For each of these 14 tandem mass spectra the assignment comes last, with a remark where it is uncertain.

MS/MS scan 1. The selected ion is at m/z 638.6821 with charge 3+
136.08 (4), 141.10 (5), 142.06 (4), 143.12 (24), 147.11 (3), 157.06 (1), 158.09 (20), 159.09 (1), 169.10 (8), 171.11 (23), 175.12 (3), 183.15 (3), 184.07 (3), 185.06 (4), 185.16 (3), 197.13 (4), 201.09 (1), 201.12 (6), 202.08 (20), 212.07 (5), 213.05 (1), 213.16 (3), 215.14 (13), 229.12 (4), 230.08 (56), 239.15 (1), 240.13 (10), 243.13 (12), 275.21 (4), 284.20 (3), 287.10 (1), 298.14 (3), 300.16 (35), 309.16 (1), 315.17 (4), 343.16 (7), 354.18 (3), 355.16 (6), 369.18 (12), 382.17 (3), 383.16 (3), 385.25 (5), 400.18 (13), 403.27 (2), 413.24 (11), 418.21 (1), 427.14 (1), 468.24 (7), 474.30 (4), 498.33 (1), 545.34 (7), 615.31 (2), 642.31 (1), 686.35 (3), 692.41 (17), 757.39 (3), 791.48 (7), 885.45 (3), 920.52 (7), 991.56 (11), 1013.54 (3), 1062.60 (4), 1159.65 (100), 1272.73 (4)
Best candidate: (+57.02)-GDLGIEIPAAEVFAAQKK
Reliability: 0.75
Ions assigned:
147.11: y1
275.21: y2
403.27: y3
474.30: y4
545.34: y5
692.41: y6
791.48: y7
920.52: y8
991.56: y9
1062.60: y10
1159.65: y11
1272.73: y12
230.08: b2
343.16: b3
400.18: b4
642.31: b6
212.07: b2-H2O
382.17: b4-H2O
202.08: a2
315.17: a3
141.10: internal PA-CO
143.12: internal LG-CO
169.10: internal PA
171.11: internal LG
201.09: internal AE
201.12: internal DL-CO
215.14: internal IE-CO
229.12: internal DL
240.13: internal PAA
243.13: internal IE
284.20: internal LGI
300.16: internal GIE
369.18: internal PAAE
413.24: internal LGIE
418.21: internal FAAQ
468.24: internal PAAEV
615.31: internal PAAEVF

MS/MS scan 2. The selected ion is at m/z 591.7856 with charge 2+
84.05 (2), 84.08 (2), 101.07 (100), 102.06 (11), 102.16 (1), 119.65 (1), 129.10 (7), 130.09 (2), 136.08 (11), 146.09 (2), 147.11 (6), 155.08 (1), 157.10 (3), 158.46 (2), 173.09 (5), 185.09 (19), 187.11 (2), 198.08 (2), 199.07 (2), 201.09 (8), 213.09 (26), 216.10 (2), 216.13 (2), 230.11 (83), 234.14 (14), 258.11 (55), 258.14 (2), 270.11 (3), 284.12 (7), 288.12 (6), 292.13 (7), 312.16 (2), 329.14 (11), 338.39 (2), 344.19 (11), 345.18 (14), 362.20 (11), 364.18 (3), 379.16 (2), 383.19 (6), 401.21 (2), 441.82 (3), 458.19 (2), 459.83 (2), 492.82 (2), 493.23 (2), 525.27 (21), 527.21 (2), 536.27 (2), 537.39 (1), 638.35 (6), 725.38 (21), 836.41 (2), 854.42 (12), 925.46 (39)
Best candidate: (+57.02)-AEAESLYQSK
Reliability: 0.60
Next best: AE(+57.02)AESLYQSK 0.10
Ions assigned, taking the likeliest candidate:
147.11: y1
234.14: y2
362.20: y3
525.27: y4
638.35: y5
725.38: y6
854.42: y7
925.46: y8
258.11: b2
329.14: b3
458.19: b4
129.10: y1-H2O
130.09: y1-NH3
216.13: y2-H2O
344.19: y3-H2O
345.18: y3-NH3
836.41: y7-H2O
527.21: b5-H2O
101.07: a1
230.11: a2
173.09: internal EA-CO
201.09: internal EA
216.10: internal QS
270.11: internal AES-H2O
288.12: internal AES
292.13: internal YQ
364.18: internal SLY
379.16: internal YQS
401.21: internal AESL
493.23: internal ESLY
84.05: immonium E-H2O
84.08: immonium K-NH3
102.06: immonium E
136.08: immonium Y

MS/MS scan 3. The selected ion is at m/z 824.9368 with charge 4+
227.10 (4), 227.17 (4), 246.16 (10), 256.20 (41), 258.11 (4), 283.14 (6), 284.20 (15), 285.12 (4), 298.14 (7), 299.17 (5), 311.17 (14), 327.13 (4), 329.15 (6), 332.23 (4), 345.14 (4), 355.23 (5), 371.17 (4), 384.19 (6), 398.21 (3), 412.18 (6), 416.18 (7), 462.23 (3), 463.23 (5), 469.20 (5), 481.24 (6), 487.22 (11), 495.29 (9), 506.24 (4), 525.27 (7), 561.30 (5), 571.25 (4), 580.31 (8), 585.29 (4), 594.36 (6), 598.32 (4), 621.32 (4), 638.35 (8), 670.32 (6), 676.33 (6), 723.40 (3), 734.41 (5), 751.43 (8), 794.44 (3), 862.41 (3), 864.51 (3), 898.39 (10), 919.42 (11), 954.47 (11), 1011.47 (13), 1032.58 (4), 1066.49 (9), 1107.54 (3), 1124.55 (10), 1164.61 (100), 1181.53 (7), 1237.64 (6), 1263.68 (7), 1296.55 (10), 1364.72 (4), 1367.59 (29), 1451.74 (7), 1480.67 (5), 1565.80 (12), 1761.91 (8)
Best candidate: AAADSAPEANLLIIANPVNSTVPIC(+57.02)AEVYK(+57.02)K
Reliability: 0.70
Next best: AAADSAPEANLLIIANPVNSTVPIC(+57.02)AEVYKK(+57.02) 0.05
Ions assigned, taking the likeliest candidate:
332.23: y2
495.29: y3
594.36: y4
723.40: y5
794.44: y6
954.47: y7
1164.61: y9
1263.68: y10
1364.72: y11
1451.74: y12
1565.80: y13
1761.91: y15
329.15: b4
416.18: b5
487.22: b6
898.39: b10
1011.47: b11
1124.55: b12
1237.64: b13
469.20: b6-H2O
1107.54: b12-NH3
227.10: internal PE
227.17: internal LL
258.11: internal AAD
283.14: internal ANP
298.14: internal APE
299.17: internal ANL
311.17: internal NPV
345.14: internal AADS
412.18: internal PEAN
525.27: internal PEANL
571.25: internal PIC(+57.02)AE
598.32: internal PVNSTV
638.35: internal PEANLL
670.32: internal PIC(+57.02)AEV

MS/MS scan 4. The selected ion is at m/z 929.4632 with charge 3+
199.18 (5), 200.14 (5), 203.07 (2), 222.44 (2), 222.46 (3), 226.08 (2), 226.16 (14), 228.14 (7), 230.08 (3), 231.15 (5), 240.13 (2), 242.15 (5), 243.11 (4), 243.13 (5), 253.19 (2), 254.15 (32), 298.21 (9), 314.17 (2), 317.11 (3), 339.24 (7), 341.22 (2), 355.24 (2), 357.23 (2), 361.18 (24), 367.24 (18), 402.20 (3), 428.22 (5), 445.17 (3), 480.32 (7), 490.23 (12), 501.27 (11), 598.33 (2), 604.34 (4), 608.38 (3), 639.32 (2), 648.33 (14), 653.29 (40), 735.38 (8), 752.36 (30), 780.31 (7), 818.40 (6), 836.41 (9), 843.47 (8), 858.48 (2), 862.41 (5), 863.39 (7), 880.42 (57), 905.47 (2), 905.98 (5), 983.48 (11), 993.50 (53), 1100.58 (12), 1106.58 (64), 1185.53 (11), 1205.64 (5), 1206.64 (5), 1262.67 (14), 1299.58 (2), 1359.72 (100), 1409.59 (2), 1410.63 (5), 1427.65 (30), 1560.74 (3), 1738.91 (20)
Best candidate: (+57.02)-KSEVFSTFSDNQPGVLIQVYEGER
Reliability: 0.50
Next best: K(+57.02)SEVFSTFSDNQPGVLIQVYEGER 0.15; KSE(+57.02)VFSTFSDNQPGVLIQVYEGER 0.05
Ions assigned, taking the likeliest candidate:
361.18: y3
490.23: y4
653.29: y5
752.36: y6
880.42: y7
993.50: y8
1106.58: y9
1205.64: y10
1262.67: y11
1359.72: y12
402.20: b3
501.27: b4
648.33: b5
836.41: b7
983.48: b8
1185.53: b10
1299.58: b11
1427.65: b12
862.41: y7-H2O
863.39: y7-NH3
818.40: b7-H2O
1410.63: b12-NH3
200.14: internal QV-CO
203.07: internal SD
228.14: internal QV
230.08: internal DN
242.15: internal IQ
243.11: internal NQ
254.15: internal PGV
317.11: internal SDN
341.22: internal IQV
355.24: internal LIQ
367.24: internal PGVL
445.17: internal SDNQ
480.32: internal PGVLI
608.38: internal PGVLIQ

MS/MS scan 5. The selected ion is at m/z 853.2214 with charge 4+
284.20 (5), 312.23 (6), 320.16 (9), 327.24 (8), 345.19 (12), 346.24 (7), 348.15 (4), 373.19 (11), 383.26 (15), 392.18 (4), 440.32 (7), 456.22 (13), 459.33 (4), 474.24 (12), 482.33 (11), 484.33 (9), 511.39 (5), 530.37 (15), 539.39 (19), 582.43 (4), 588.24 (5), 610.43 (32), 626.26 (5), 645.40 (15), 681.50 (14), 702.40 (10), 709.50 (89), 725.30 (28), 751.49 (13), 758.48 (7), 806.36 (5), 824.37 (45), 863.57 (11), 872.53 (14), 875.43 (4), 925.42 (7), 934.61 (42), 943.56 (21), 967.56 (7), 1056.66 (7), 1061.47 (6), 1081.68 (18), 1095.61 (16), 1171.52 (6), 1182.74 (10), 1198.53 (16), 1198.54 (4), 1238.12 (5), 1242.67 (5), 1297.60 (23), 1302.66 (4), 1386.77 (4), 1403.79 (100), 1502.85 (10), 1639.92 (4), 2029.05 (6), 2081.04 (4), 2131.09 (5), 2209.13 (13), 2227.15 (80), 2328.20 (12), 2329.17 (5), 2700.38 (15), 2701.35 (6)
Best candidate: KVVLVAVPGAFTPTC(+57.02)SAAHVPSYLANLDALKAK with an M+1 precursor
Reliability: 0.99
Ions assigned:
346.24: y3
459.33: y4
530.37: y5
645.40: y6
758.48: y7
872.53: y8
943.56: y9
1056.66: y10
1403.79: y13
702.40: y13++
1502.85: y14
1639.92: y15
2029.05: y19
2227.15: y21
2328.20: y22
1238.12: y23++
2700.38: y26
327.24: b3
440.32: b4
539.39: b5
610.43: b6
709.50: b7
863.57: b9
934.61: b10
1081.68: b11
1182.74: b12
1095.61: b22++
1386.77: y13-NH3
2209.13: y21-H2O
582.43: a6
681.50: a7
284.20: internal LVA
312.23: internal VVL
320.16: internal AFT
348.15: internal PSY
373.19: internal PGAF
383.26: internal VLVA
474.24: internal PGAFT
588.24: internal PTC(+57.02)SAA

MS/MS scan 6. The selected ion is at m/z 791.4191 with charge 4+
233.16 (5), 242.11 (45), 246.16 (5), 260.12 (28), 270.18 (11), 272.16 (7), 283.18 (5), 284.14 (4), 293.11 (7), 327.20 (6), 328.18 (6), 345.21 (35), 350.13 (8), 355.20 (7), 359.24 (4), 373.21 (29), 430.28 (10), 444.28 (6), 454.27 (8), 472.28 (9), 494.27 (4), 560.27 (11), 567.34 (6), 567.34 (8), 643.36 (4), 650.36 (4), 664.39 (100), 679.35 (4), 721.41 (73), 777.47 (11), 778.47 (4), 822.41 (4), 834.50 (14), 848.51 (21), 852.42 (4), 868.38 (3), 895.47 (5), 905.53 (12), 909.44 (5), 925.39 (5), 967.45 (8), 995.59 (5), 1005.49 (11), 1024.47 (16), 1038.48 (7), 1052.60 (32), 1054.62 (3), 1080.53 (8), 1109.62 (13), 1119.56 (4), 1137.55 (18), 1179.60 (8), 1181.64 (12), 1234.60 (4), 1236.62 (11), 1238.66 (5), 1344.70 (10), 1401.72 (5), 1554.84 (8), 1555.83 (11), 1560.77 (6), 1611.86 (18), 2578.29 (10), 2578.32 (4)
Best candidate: TTGIVLDSGDGVTH(+57.02)VVPIYEGFALPHAIAR
Reliability: 0.35
Next best: TTGIVLDSGDGVTHVVPIYEGFALPH(+57.02)AIAR 0.10
Ions assigned, taking the likeliest candidate:
246.16: y2
359.24: y3
430.28: y4
567.34: y5
664.39: y6
777.47: y7
848.51: y8
995.59: y9
1052.60: y10
1181.64: y11
1344.70: y12
1554.84: y14
2578.32: y24
260.12: b3
373.21: b4
472.28: b5
242.11: b3-H2O
355.20: b4-H2O
454.27: b5-H2O
567.34: b6-H2O
345.21: a4
444.28: a5
270.18: internal GIV
272.16: internal TGI
293.11: internal YE
350.13: internal YEG
494.27: internal VTH(+57.02)V
560.27: internal PIYEG

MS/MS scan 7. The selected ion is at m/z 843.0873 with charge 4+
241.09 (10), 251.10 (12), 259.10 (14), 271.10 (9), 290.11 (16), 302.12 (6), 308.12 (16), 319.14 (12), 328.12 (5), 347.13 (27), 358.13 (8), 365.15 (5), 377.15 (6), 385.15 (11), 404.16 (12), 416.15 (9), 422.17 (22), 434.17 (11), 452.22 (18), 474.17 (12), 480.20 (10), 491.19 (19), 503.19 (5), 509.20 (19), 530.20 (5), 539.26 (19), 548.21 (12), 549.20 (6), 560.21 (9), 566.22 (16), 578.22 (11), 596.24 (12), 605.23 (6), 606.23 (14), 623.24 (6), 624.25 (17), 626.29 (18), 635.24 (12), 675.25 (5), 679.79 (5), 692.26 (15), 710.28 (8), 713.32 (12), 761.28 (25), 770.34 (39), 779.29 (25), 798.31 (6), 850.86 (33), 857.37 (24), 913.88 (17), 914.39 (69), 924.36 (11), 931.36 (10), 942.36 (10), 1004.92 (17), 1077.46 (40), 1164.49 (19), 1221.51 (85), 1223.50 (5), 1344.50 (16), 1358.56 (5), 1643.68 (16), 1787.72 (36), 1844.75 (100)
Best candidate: (+57.02)-GSYGSGGSSYGSGGGSYGSGGGGGGHGSYGSGSSSGGYR
Reliability: 0.50
Ions assigned:
452.22: y4
539.26: y5
626.29: y6
713.32: y7
770.34: y8
857.37: y9
914.39: y10
1077.46: y11
1164.49: y12
1221.51: y13
1358.56: y14
679.79: y14++
1643.68: y19
850.86: y20++
1787.72: y21
1844.75: y22
365.15: b3
422.17: b4
509.20: b5
566.22: b6
623.24: b7
710.28: b8
913.88: y22-H2O++
347.13: b3-H2O
404.16: b4-H2O
491.19: b5-H2O
548.21: b6-H2O
605.23: b7-H2O
692.26: b8-H2O
779.29: b9-H2O
942.36: b10-H2O
1344.50: b16-H2O
251.10: internal SY
259.10: internal GSGG
290.11: internal SYG-H2O
308.12: internal SYG

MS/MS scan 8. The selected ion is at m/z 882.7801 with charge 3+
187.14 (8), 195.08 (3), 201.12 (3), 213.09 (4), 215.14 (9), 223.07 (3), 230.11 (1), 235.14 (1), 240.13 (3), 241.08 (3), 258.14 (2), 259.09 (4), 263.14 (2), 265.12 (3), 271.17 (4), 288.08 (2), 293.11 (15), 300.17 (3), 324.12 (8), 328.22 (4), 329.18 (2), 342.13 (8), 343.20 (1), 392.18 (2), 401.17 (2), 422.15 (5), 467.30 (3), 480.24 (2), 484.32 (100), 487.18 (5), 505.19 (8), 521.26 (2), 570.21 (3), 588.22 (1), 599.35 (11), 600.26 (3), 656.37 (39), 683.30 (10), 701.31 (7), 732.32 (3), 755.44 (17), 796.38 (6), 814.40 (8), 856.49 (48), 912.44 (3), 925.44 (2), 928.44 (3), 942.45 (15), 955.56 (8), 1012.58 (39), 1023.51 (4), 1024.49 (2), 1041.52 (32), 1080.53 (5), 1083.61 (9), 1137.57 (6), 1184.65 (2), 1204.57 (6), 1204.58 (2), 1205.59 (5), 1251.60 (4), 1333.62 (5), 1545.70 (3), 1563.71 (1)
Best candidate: IN(+0.98)GDQATIQVYEETAGVTVGDPVLR
Reliability: 0.95
Ions assigned:
484.32: y4
599.35: y5
656.37: y6
755.44: y7
856.49: y8
955.56: y9
1012.58: y10
1083.61: y11
1184.65: y12
401.17: b4
600.26: b6
701.31: b7
814.40: b8
942.45: b9
1041.52: b10
1204.58: b11
1333.62: b12
1563.71: b14
271.17: y2-NH3
467.30: y4-NH3
683.30: b7-H2O
796.38: b8-H2O
1023.51: b10-H2O
1024.49: b10-NH3
1545.70: b14-H2O
201.12: a2
258.14: a3
187.14: internal TI-CO
213.09: internal DP
215.14: internal TI
230.11: internal TAG
235.14: internal VY-CO
241.08: internal EE-H2O
259.09: internal EE
263.14: internal VY
265.12: internal YE-CO
288.08: internal N(+0.98)GD
293.11: internal YE
329.18: internal TAGV
343.20: internal TIQ
392.18: internal VYE
422.15: internal YEE

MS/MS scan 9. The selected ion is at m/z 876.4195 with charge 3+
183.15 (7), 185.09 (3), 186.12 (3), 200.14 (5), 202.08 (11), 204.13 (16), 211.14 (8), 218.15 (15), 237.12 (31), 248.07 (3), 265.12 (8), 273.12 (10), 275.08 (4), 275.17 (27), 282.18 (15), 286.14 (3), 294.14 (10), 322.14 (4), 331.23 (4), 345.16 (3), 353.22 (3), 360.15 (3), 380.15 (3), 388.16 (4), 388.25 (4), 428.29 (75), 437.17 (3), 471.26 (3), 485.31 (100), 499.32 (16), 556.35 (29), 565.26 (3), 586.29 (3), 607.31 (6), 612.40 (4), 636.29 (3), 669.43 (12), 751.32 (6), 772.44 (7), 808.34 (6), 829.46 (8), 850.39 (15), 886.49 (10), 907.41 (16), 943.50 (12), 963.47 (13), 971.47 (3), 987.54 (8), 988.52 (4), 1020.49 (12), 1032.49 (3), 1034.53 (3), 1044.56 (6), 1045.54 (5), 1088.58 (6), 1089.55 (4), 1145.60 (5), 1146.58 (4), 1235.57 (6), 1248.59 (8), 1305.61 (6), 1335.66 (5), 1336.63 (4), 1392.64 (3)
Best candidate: no confident match

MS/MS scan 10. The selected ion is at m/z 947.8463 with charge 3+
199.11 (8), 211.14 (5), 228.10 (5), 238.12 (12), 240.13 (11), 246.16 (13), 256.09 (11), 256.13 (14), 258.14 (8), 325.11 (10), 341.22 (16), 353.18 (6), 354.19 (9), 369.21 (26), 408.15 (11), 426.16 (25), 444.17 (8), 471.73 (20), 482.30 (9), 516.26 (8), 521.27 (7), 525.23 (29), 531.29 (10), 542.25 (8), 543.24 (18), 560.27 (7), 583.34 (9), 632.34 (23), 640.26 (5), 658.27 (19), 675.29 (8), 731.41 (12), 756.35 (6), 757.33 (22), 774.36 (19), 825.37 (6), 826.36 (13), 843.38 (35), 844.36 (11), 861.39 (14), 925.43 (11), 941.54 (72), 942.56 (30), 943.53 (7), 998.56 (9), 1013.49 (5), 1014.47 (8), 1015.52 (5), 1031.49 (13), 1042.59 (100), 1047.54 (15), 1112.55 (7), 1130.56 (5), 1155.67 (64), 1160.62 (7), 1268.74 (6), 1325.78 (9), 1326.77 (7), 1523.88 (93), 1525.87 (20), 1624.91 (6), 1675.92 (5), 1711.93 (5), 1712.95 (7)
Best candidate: (+57.02)-QSSTVDVSVAVSTPTGLITPIVTGVEAR
Reliability: 0.25
Ions assigned:
246.16: y2
531.29: y5
632.34: y6
731.41: y7
941.54: y9
1042.59: y10
1155.67: y11
1268.74: y12
1325.78: y13
1523.88: y15
1624.91: y16
1711.93: y17
560.27: b5
675.29: b6
774.36: b7
861.39: b8
1031.49: b10
1130.56: b11
256.09: b2-NH3
444.17: b4-NH3
542.25: b5-H2O
543.24: b5-NH3
658.27: b6-NH3
756.35: b7-H2O
757.33: b7-NH3
843.38: b8-H2O
844.36: b8-NH3
1013.49: b10-H2O
1014.47: b10-NH3
1112.55: b11-H2O
199.11: internal TP
211.14: internal PI
238.12: internal PTG-H2O
240.13: internal SVA-H2O
256.13: internal PTG
258.14: internal SVA
369.21: internal PTGL
583.34: internal PTGLIT

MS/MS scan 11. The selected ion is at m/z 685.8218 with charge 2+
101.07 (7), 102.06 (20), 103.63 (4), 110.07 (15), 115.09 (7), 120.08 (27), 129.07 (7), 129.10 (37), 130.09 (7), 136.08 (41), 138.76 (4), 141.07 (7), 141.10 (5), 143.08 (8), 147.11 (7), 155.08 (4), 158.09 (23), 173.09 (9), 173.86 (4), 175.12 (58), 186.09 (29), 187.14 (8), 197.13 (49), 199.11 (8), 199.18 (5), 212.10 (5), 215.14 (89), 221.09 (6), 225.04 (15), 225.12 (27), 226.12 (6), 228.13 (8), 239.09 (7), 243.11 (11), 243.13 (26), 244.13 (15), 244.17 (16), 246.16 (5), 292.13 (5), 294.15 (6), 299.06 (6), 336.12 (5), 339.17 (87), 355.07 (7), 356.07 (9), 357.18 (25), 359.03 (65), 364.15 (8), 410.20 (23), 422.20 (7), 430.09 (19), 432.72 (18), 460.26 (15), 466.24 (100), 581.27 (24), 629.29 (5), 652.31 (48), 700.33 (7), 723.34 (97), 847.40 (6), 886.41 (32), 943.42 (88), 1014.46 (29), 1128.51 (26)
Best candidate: ELNAGYAADGYAR
Reliability: 0.99
Ions assigned:
175.12: y1
246.16: y2
466.24: y4
581.27: y5
652.31: y6
723.34: y7
886.41: y8
943.42: y9
1014.46: y10
1128.51: y11
243.13: b2
357.18: b3
158.09: y1-NH3
225.12: b2-H2O
339.17: b3-H2O
410.20: b4-H2O
102.06: a1
215.14: a2
101.07: internal AG-CO
115.09: internal AA-CO
129.07: internal AG
143.08: internal AA
186.09: internal NA
228.13: internal LN
243.11: internal NAG
292.13: internal AGY
336.12: internal DGY
136.08: immonium Y

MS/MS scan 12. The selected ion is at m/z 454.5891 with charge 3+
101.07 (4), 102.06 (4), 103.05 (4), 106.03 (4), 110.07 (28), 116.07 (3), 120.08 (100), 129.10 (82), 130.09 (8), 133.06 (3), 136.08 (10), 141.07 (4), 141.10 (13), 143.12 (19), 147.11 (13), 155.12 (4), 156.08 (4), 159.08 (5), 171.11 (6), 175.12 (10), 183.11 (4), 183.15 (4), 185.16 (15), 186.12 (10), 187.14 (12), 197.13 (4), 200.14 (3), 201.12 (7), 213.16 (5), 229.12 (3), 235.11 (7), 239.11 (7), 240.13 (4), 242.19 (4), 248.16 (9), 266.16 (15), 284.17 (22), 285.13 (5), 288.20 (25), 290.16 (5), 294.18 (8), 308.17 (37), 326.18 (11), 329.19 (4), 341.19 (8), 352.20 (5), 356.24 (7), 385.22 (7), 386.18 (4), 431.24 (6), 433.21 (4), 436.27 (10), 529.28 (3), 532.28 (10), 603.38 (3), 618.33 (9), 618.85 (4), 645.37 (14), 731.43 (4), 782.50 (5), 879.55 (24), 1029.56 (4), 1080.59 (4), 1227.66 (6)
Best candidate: (+57.02)-KVEFGVLTHFK
Reliability: 0.45
Next best: K(+57.02)VEFGVLTHFK 0.15; KVE(+57.02)FGVLTHFK 0.10
Ions assigned, taking the likeliest candidate:
147.11: y1
294.18: y2
431.24: y3
645.37: y5
186.12: b1
618.33: b5
129.10: y1-H2O
130.09: y1-NH3
352.20: internal LTH
386.18: internal THF
433.21: internal VEFG
102.06: immonium E
110.07: immonium H
120.08: immonium F

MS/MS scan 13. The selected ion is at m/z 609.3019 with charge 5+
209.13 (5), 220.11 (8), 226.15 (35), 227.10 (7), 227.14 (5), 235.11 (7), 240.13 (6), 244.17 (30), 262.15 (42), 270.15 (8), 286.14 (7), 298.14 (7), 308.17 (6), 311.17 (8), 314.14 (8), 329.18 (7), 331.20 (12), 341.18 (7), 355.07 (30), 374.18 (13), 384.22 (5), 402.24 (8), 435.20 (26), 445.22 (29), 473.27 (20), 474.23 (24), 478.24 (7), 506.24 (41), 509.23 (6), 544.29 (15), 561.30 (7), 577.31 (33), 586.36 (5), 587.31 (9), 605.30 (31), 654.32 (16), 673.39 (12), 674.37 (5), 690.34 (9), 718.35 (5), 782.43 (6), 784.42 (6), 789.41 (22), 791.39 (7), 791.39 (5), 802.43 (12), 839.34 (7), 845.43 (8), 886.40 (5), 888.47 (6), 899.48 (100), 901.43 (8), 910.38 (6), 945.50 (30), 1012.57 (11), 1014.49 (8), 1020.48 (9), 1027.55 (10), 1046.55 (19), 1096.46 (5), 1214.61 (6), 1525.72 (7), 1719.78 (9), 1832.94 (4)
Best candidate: (+57.02)-MDVHAVWAGWGHASENPKLPESLAASPK
Reliability: 0.15
Next best: MDVH(+57.02)AVWAGWGHASENPKLPESLAASPK 0.10; MDVHAVWAGWGH(+57.02)ASENPKLPESLAASPK 0.05
Ions assigned, taking the likeliest candidate:
244.17: y2
331.20: y3
402.24: y4
473.27: y5
586.36: y6
673.39: y7
802.43: y8
899.48: y9
1012.57: y10
784.42: y15++
888.47: y17++
1832.94: y18
226.15: y2-H2O
227.14: y2-NH3
384.22: y4-H2O
308.17: internal VHA
314.14: internal PES

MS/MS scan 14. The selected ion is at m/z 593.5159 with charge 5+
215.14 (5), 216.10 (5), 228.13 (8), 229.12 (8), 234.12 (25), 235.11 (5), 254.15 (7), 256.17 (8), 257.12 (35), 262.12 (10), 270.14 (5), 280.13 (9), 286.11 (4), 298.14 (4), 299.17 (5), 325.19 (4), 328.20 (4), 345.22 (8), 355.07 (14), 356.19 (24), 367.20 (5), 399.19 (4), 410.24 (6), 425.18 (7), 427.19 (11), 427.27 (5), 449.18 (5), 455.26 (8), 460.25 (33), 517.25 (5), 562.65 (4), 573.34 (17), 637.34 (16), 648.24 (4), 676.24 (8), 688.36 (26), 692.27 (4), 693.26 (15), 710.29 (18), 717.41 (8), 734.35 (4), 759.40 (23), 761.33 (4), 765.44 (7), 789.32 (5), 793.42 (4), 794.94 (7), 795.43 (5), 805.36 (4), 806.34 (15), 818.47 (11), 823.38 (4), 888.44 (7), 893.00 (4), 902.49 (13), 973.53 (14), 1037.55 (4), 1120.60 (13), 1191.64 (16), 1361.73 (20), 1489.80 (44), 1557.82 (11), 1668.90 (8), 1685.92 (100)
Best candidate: NFYGGNGIVGAQVPVGAGLAFAHKYNGRK with an M+1 precursor
Reliability: 0.99
Ions assigned:
637.34: y5
765.44: y6
902.49: y7
973.53: y8
325.19: y8+++
1120.60: y9
1191.64: y10
1361.73: y12
1489.80: y14
794.94: y15++
1685.92: y16
562.65: y16+++
893.00: y17++
262.12: b2
425.18: b3
710.29: b7
823.38: b8
1668.90: y16-NH3
692.27: b7-H2O
693.26: b7-NH3
805.36: b8-H2O
806.34: b8-NH3
234.12: a2
228.13: internal QV
254.15: internal PVG
257.12: internal GAQ
286.11: internal GGNG
299.17: internal AQV
356.19: internal VGAQ

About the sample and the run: Sample source (organism): Verticillium dahliae JR2. The study examines how the transcription factor Vta3 of the tomato wilt fungus Verticillium dahliae controls virulence genes and the regulator Mtf1. For proteomics, GFP-Trap pull-downs from the wild type, a free-GFP strain and a Vta3-GFP strain tested whether Mtf1 co-purifies with Vta3. Digest: trypsin. Acquired on Q Exactive HF. Note that fragments of known charge are reported as if singly charged.